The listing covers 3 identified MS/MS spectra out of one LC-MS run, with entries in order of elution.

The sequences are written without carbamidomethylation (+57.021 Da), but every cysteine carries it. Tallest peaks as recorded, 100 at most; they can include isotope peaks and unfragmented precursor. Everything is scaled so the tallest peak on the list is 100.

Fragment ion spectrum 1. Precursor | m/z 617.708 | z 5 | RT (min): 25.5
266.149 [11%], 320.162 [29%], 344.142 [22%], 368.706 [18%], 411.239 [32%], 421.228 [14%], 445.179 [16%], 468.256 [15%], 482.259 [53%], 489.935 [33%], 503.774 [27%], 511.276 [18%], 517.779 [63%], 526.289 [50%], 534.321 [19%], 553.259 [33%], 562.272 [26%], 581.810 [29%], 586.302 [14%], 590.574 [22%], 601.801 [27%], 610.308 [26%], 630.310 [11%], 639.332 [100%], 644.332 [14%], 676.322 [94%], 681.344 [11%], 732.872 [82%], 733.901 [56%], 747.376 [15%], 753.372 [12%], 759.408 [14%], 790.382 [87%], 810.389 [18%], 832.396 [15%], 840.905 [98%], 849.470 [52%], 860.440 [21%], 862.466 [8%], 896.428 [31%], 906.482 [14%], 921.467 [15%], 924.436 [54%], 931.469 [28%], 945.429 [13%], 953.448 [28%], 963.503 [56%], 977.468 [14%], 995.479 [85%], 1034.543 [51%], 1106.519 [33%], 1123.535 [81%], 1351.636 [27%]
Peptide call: IM(+15.99)IHQPLGGAQGGQTDIDIQANEM(+15.99)LHHK
Certainty: secure
Annotated peaks: [(639.332, "b5"), (840.905, "y14++"), (676.322, "y11++"), (790.382, "y13++"), (995.479, "y8"), (732.872, "y12++"), (1123.535, "y9"), (517.779, "b10++"), (963.503, "b9"), (924.436, "y7"), (482.259, "b9++"), (849.470, "b7"), (1034.543, "b10"), (1106.519, "y9-NH3"), (553.259, "y9-H2O++"), (896.428, "y15-NH3++"), (320.162, "b5++"), (581.810, "b11++"), (953.448, "y17-NH3++"), (931.469, "y8-CH4SO"), (601.801, "b12-NH3++"), (1351.636, "y11"), (562.272, "y9++"), (610.308, "b12++"), (860.440, "y7-CH4SO"), (534.321, "y4"), (511.276, "b4"), (810.389, "y6"), (832.396, "y14-NH3++"), (421.228, "y3"), (906.482, "b8"), (977.468, "y8-H2O"), (753.372, "b15++"), (630.310, "b13-NH3++"), (681.344, "y5")]

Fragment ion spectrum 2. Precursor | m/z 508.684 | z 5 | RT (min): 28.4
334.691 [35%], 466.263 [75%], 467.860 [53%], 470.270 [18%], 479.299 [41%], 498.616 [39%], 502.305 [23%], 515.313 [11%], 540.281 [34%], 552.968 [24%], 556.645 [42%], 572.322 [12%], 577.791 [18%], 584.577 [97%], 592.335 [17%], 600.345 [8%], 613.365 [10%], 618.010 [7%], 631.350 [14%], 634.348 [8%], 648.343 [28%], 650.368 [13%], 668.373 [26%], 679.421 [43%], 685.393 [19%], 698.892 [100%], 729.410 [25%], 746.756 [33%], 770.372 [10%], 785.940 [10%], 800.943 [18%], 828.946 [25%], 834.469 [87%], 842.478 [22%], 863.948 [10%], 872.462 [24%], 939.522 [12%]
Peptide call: GFPGKDAAKPSGRLFAPYSIFKGK
Certainty: probable
Annotated peaks: [(834.469, "y15++"), (679.421, "y6"), (556.645, "y15+++"), (479.299, "y4"), (540.281, "internal PGKDAA"), (746.756, "y21+++"), (872.462, "b9"), (842.478, "y7"), (800.943, "b16++"), (470.270, "y8++"), (939.522, "y8"), (785.940, "y14++")]

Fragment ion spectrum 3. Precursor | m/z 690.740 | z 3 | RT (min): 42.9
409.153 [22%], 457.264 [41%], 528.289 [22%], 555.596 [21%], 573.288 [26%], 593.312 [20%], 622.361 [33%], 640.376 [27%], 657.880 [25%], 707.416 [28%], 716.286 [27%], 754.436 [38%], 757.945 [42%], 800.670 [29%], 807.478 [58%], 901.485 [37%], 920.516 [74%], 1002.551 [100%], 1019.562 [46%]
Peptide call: ELRQLNFTKIVSLAPEVL
Certainty: probable
Annotated peaks: [(920.516, "b16++"), (807.478, "b14++"), (457.264, "y4"), (901.485, "b7"), (622.361, "b10++"), (640.376, "b5")]

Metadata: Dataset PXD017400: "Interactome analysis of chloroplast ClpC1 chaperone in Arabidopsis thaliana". organism=Arabidopsis thaliana. Recorded for this sample: material: rosette leaf, StrepTactin affinity eluate. Protease used: trypsin. Recorded on Q Exactive.